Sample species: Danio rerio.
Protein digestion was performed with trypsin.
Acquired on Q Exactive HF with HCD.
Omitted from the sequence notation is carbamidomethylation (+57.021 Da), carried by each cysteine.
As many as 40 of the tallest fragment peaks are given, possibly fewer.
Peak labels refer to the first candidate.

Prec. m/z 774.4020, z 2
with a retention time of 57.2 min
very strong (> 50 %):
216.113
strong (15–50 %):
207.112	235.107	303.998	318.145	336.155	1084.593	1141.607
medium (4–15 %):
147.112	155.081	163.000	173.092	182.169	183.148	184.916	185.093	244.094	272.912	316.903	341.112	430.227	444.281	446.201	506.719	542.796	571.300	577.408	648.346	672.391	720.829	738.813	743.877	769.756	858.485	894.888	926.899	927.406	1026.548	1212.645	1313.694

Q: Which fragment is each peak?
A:
m/z 147.112: y1
m/z 444.281: y4
m/z 672.391: y6
m/z 858.485: y8
m/z 1084.593: y10
m/z 542.796: y10++
m/z 1141.607: y11
m/z 1212.645: y12
m/z 1313.694: y13
m/z 235.107: b2
m/z 336.155: b3
m/z 648.346: y13-H2O++
m/z 318.145: b3-H2O
m/z 446.201: b5-H2O
m/z 207.112: a2
m/z 155.081: internal GP
m/z 173.092: internal AT
m/z 185.093: internal SP

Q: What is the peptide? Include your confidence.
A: YATAGPESVEVSPLK
Estimated confidence: secure, 99%